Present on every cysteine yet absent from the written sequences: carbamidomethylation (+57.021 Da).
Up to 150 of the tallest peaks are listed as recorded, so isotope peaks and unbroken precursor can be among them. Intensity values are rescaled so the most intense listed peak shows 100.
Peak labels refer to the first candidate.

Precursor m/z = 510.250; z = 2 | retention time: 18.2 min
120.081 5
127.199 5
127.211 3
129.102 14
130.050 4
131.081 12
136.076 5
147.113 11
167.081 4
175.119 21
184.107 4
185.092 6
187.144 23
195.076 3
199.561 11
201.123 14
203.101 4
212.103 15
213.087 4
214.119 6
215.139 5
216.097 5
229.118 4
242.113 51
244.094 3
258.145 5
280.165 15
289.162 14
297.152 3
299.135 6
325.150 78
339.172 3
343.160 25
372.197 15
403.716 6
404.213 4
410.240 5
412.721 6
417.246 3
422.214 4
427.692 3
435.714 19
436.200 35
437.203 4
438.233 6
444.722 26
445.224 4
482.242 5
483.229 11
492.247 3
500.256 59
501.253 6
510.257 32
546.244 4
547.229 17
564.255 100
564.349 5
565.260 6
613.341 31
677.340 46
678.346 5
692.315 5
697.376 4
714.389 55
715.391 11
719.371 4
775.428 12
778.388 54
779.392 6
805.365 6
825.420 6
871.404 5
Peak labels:
175.119 y1 +R
289.162 y2 +N
436.200 y3 +M[Oxidation]
564.255 y4 +Q
677.340 y5 +L
339.172 y5²⁺
778.388 y6 +T
242.113 b2 +[Acetyl]-AQ
343.160 b3 +T
372.197 y3-CH4SO
500.256 y4-CH4SO
546.244 y4-H2O
547.229 y4-NH3
613.341 y5-CH4SO
714.389 y6-CH4SO
444.722 y7-H2O²⁺
325.150 b3-H2O
438.233 b4-H2O
214.119 a2
187.144 TL-CO internal
215.139 TL internal
437.203 y3 iso1
445.224 y7-H2O²⁺ iso1
565.260 y4 iso1
678.346 y5 iso1
715.391 y6-CH4SO iso1
779.392 y6 iso1
Match: [Acetyl]-AQTLQM[Oxidation]NR
Assignment confidence: confident, 99%
PTMs: acetylation on the N-terminus and oxidation on M6
Monoisotopic mass: 1018.4866 Da
Matched intensity: 69%
Backbone bonds with an ion: 6 of 7
Source protein: Staphylococcal nuclease domain-containing protein 1 (AWC38_SpisGene4978, A0A2B4SLK2)
Residues: 2-9
Precursor neutral mass: 1018.485 Da
Order taken from the database: A1-Q2

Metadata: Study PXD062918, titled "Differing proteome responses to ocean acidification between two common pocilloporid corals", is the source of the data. The sample was obtained from Stylophora pistillata. Sample details: material: whole body tissue; treatment: seawater pCO2 ~480 ppm (control); time: 62 days; medium: seawater at 28 C; method: Q Exactive HF, label-free. Protease for the digest: trypsin. Fragmented by HCD.